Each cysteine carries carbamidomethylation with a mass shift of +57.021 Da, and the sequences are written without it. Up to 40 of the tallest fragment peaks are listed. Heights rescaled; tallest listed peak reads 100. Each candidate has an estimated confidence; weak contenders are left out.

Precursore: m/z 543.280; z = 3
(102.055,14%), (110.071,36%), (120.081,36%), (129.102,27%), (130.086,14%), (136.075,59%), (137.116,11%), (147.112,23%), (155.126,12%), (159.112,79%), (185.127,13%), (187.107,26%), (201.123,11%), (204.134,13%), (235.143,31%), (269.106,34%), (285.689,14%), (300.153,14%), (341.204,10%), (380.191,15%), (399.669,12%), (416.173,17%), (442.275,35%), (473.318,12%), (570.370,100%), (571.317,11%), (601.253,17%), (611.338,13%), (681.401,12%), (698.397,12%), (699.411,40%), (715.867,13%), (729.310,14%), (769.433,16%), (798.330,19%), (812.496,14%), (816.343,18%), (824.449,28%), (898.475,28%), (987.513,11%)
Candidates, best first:
#1 MHFANQSIEPLGRK: secure, 99%
PTMs: none; Chemical formula: C71H114N22O20S; Calculated monoisotopic mass: 1626.8300 Da; Intensity explained: 54%; Cleavages seen: 10 of 13; Taxon: Homo sapiens; Residues whose order the peaks leave open: M1-H2, L11-R13
Fragment assignments: 147.112 -> y1+ +K | 473.318 -> y4+ +LGR | 570.370 -> y5+ +P | 285.689 -> y5++ | 699.411 -> y6+ +E | 812.496 -> y7+ +I | 571.317 -> y10++ +NQS | 269.106 -> b2+ +MH | 416.173 -> b3+ +F | 601.253 -> b5+ +AN | 729.310 -> b6+ +Q | 816.343 -> b7+ +S | 129.102 -> y1-H2O+ | 130.086 -> y1-NH3+ | 681.401 -> y6-H2O+ | 341.204 -> y6-H2O++ | 798.330 -> b7-H2O+ | 399.669 -> b7-H2O++ | 201.123 -> int. SI | 102.055 -> immonium E | 110.071 -> immonium H | 120.081 -> immonium F

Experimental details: Organism: Homo sapiens. Sample conditions: strain: HEK293; material: cells; extract: total proteome; method: SILAC labelling; fraction: 09. Proteins were digested with trypsin. Tandem mass spectra were obtained by HCD.